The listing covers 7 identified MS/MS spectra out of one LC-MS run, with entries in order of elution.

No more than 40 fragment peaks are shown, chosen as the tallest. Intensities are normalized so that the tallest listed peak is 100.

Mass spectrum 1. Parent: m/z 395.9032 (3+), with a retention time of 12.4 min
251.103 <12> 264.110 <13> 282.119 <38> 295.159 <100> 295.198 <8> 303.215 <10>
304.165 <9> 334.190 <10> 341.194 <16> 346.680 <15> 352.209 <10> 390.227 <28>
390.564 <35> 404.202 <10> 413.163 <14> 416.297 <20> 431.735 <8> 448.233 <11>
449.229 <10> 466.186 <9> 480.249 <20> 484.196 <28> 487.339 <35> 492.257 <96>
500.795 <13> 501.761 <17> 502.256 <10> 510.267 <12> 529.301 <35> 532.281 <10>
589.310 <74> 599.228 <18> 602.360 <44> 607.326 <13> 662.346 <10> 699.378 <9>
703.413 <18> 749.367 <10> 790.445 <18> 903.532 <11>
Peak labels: y2 +RK (303.215), y3 +L (416.297), y4 +A (487.339), y5 +D (602.360), y6 +T (703.413), y6++ (352.209), y7 +S (790.445), y8 +L (903.532), y9++ +P (500.795), y10++ +G (529.301), b7 (699.378), prec-NH3+++ (390.227), prec-NH3+++ iso1 (390.564)
First choice: KGPLSTDALRK
Confidence: confident
Alternatives: none in contention
Modifications: none
Monoisotopic mass: 1184.6877 Da
Intensity explained: 32%

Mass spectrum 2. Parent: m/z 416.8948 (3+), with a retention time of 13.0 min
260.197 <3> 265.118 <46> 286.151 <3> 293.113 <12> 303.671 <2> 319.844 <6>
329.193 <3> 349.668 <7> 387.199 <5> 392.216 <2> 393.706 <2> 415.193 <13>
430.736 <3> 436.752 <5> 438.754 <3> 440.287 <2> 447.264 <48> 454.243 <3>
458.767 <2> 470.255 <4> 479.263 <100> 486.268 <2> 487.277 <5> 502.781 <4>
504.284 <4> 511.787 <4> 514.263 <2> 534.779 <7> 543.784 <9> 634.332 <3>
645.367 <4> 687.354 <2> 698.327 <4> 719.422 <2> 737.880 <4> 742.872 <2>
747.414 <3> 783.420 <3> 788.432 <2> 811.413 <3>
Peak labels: y3 +PGR (329.193), y6 +TSK (645.367), y9++ +GAV (436.752), y10++ +T (487.277), b8-H2O (687.354)
First choice: GAFTGAVTSKPGR
Confidence: probable
Alternatives: none in contention
Modifications: none
Monoisotopic mass: 1247.6622 Da
Intensity explained: 6%

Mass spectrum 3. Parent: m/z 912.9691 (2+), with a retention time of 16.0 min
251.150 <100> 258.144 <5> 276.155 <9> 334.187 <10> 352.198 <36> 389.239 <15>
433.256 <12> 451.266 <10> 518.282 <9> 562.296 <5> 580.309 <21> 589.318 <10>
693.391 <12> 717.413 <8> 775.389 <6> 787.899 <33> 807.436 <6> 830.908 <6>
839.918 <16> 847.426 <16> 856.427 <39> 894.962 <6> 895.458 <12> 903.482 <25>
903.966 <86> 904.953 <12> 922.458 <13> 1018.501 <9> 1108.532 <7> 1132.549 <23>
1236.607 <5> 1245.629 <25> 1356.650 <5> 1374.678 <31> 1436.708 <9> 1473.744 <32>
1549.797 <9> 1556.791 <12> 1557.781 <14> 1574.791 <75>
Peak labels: y2 +EK (276.155), y3 +L (389.239), y4 +E (518.282), y5 +A (589.318), y6 +K (717.413), y8 +GE (903.482), y9 +D (1018.501), y10 +N (1132.549), y11 +L (1245.629), y12 +E (1374.678), y13 +V (1473.744), y14 +T (1574.791), y14++ (787.899), y15++ +H (856.427), b2 +IH (251.150), b3 +T (352.198), b4 +V (451.266), b5 +E (580.309), b6 +L (693.391), b7 +N (807.436), b8 +D (922.458), b10 +GE (1108.532), b13 +KAE (1436.708), b14 +L (1549.797), b14++ (775.389), b15++ +E (839.918), y2-H2O (258.144), y12-H2O (1356.650), y14-H2O (1556.791), y14-NH3 (1557.781), y15-H2O++ (847.426), b3-H2O (334.187), b4-H2O (433.256), b5-H2O (562.296), b15-H2O++ (830.908), prec-H2O++ (903.966)
First choice: IHTVELNDGEKAELEK
Confidence: confident
Alternatives: none in contention
Modifications: none
Monoisotopic mass: 1823.9265 Da
Intensity explained: 96%

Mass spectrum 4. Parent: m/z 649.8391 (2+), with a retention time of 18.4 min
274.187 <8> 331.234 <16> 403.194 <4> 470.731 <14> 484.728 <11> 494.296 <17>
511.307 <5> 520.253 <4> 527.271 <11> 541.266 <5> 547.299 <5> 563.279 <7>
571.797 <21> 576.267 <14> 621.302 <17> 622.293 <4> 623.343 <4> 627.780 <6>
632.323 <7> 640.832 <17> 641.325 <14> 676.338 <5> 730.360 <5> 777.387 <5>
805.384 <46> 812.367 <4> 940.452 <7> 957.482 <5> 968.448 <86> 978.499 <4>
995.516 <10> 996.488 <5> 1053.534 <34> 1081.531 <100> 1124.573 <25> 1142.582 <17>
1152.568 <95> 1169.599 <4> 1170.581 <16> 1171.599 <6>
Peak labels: y3 +LAK (331.234), y4 +Y (494.296), y5 +E (623.343), y8 +SRE (995.516), y9 +F (1142.582), y9++ (571.797), b5 (547.299), b6 +E (676.338), b7 +E (805.384), b7++ (403.194), b8 +Y (968.448), b8++ (484.728), b9 +L (1081.531), b9++ (541.266), b10 +A (1152.568), y9-H2O (1124.573), y9-NH3++ (563.279), a7 (777.387), a8 (940.452), a9 (1053.534), prec-H2O++ (640.832), prec-NH3++ (641.325), int FSRE (520.253)
First choice: GVFSREEYLAK
Confidence: confident
Alternatives: none in contention
Modifications: none
Monoisotopic mass: 1297.6667 Da
Intensity explained: 80%

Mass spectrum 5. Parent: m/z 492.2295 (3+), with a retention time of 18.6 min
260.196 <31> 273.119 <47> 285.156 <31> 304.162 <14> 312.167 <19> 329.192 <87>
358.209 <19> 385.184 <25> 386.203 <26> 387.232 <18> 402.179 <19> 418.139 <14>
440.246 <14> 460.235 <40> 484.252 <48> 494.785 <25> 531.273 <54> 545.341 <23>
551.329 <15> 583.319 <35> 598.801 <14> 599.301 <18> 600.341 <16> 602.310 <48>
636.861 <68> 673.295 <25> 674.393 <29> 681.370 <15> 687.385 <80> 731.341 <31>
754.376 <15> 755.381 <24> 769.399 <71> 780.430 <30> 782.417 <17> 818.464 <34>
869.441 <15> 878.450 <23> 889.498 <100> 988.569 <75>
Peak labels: y3 +PGR (329.192), y4 +M (460.235), y5 +A (531.273), y6 +A (602.310), y7 +E (731.341), b6 (673.295), y3-NH3 (312.167), int C(cam)EQ (418.139)
First choice: ALC(cam)EQAAEAAMPGR
Confidence: probable
Alternatives: none in contention
Modifications: carbamidomethylation on C3
Monoisotopic mass: 1473.6704 Da
Intensity explained: 24%

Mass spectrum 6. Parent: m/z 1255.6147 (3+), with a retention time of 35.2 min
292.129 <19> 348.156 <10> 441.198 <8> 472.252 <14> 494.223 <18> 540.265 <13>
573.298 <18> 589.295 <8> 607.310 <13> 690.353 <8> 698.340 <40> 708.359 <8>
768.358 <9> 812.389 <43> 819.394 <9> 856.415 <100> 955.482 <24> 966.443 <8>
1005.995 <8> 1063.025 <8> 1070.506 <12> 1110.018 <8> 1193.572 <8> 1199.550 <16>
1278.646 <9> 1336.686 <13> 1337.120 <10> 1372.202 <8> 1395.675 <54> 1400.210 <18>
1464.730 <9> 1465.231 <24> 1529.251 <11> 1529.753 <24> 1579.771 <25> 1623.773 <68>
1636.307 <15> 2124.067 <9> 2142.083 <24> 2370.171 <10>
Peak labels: y4 (472.252), y5 +T (573.298), y8 +PGE (856.415), y9 +V (955.482), y10 +D (1070.506), y11 +E (1199.550), y13 +PV (1395.675), y13++ (698.340), y15 +PM (1623.773), y15++ (812.389), y27++ (1400.210), y28++ +E (1464.730), y29++ +E (1529.251), y30++ +T (1579.771), y31++ +L (1636.307), b4 (494.223), b5 +L (607.310), b6 +T (708.359), b8 +EE (966.443), b11 +GAV (1193.572), b20 (2142.083), b22 +PM (2370.171), b3-H2O (348.156), b5-H2O (589.295), b6-H2O (690.353), b7-H2O (819.394), b19-H2O++ (1005.995), b20-H2O (2124.067), b20-NH3++ (1063.025), int YQ (292.129), int PVED (441.198), int PVEDV (540.265), y28++ iso1 (1465.231), y29++ iso1 (1529.753)
First choice: TTYQLTEEGAVQLIHAEGSLPMPVEDVPGETPEAR
Confidence: probable
Alternatives: none in contention
Modifications: none
Monoisotopic mass: 3763.8251 Da
Intensity explained: 93%

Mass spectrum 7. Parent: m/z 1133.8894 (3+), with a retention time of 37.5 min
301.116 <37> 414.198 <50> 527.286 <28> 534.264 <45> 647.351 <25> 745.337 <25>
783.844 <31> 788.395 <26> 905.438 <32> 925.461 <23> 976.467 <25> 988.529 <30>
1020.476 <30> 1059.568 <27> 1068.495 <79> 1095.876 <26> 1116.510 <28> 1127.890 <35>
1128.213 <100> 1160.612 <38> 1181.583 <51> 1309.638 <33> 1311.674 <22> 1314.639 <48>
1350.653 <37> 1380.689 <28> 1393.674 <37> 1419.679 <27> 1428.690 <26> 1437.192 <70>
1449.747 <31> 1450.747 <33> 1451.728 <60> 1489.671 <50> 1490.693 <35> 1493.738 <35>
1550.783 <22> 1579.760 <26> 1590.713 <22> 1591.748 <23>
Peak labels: y5 (534.264), y6 +L (647.351), y8 +EE (905.438), y9 +Y (1068.495), y10 +L (1181.583), y11 +Q (1309.638), y12 +A (1380.689), y13 +A (1451.728), y14 +V (1550.783), y30++ (1579.760), b15 (1449.747), b19++ (925.461), y28-H2O++ (1493.738), b11-H2O (976.467), prec-H2O+++ (1127.890), prec-NH3+++ (1128.213), int TQPS (414.198), b15 iso1 (1450.747)
First choice: AAVPGEGAFHGLLTQPSSEVAAQLYEELGSSQR
Confidence: probable
Alternatives: none in contention
Modifications: none
Monoisotopic mass: 3398.6743 Da
Intensity explained: 50%

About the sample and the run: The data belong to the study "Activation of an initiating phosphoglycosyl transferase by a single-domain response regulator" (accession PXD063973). The biological material was derived from Myxococcus xanthus DK 1622. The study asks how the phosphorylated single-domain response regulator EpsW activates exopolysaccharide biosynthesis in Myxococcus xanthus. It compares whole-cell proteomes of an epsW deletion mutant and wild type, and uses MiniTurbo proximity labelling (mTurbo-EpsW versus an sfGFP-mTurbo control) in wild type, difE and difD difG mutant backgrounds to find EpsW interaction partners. Experimental condition: strain: DK1622 background; material: cells. The digest was prepared with trypsin. Setup: Orbitrap Exploris 480, HCD.